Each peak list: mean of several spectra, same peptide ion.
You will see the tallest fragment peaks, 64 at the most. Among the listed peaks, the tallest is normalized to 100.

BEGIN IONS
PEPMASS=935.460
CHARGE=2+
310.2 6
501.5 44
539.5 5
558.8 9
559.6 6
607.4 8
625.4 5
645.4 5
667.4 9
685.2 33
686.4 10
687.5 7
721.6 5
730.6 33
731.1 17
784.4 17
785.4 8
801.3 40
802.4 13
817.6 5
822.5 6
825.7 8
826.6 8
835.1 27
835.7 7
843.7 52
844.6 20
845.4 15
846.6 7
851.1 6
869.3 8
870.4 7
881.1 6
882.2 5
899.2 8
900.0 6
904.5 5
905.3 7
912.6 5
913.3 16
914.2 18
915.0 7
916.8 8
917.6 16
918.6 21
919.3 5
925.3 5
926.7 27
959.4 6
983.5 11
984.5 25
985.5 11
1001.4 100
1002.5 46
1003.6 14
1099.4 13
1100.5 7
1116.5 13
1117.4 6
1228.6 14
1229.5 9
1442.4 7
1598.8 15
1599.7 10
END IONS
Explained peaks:
| m/z | ion |
|---|---|
| 801.3 | y6 |
| 1001.4 | y8 +AE |
| 501.5 | y8++ |
| 1116.5 | y9 +D |
| 558.8 | y9++ |
| 730.6 | y12++ +TIE |
| 843.7 | y14++ +PE |
| 625.4 | b6 |
| 869.3 | b8 +ED |
| 1598.8 | b14 |
| 784.4 | y6-NH3 |
| 913.3 | y7-NH3 |
| 983.5 | y8-H2O |
| 984.5 | y8-NH3 |
| 1099.4 | y9-NH3 |
| 1228.6 | y10-NH3 |
| 607.4 | b6-H2O |
| 926.7 | precursor-H2O++ |
| 785.4 | y6-NH3 iso1 |
| 802.4 | y6 iso1 |
| 985.5 | y8-NH3 iso1 |
| 1002.5 | y8 iso1 |
| 1100.5 | y9-NH3 iso1 |
| 1117.4 | y9 iso1 |
| 1229.5 | y10-NH3 iso1 |
| 1599.7 | b14 iso1 |
ID: ALPETIEDAENMQRPR [99%]
Modified residues: none
Monoisotopic mass: 1868.9051 Da
Share of listed intensity explained: 60%
Taxon: Rattus norvegicus

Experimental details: The sample was taken from Rattus norvegicus. Fragmentation type: CID. Fragment masses are of low resolution, good to about 0.5 m/z.